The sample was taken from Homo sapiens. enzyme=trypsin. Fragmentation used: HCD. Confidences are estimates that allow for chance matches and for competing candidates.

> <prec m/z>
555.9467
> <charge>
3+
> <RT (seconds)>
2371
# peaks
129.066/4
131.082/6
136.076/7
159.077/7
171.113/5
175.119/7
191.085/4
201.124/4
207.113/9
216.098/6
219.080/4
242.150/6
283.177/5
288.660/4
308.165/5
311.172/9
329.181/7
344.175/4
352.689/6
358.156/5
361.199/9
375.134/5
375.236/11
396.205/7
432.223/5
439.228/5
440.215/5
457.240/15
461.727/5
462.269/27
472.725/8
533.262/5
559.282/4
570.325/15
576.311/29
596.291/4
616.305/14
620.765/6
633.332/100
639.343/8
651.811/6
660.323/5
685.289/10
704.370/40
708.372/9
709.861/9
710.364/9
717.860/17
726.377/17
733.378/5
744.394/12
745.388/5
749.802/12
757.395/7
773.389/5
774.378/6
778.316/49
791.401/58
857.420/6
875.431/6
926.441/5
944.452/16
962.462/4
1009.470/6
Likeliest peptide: AGSLQLSSMSAGNSSLR
Probability: 99%
PTMs: none
Error: +1.9 ppm
Protein: Cordon-bleu protein-like 1 (COBLL1, Q53SF7)
Identified fragments:
y1 +R 175.119
y3 +SL 375.236
y4 +S 462.269
y5 +N 576.311
y5++ 288.660
y6 +G 633.332
y7 +A 704.370
y7++ 352.689
y8 +S 791.401
y8++ 396.205
y9++ +M 461.727
y10 +S 1009.470
b2 +AG 129.066
b3 +S 216.098
b4 +L 329.181
b5 +Q 457.240
b6 +L 570.325
b8 +SS 744.394
b9 +M 875.431
b10 +S 962.462
y5-NH3 559.282
y6-NH3 616.305
y6-H2O++ 308.165
y7-NH3++ 344.175
y8-H2O 773.389
y8-NH3 774.378
y12-H2O++ 596.291
y13-H2O++ 660.323
b4-H2O 311.172
b5-H2O 439.228
b5-NH3 440.215
b7-H2O 639.343
b8-H2O 726.377
b9-H2O 857.420
b10-H2O 944.452
int. SA-CO 131.082
int. SA 159.077
int. SM-CO 191.085
int. SL 201.124
int. SM 219.080
int. LQ 242.150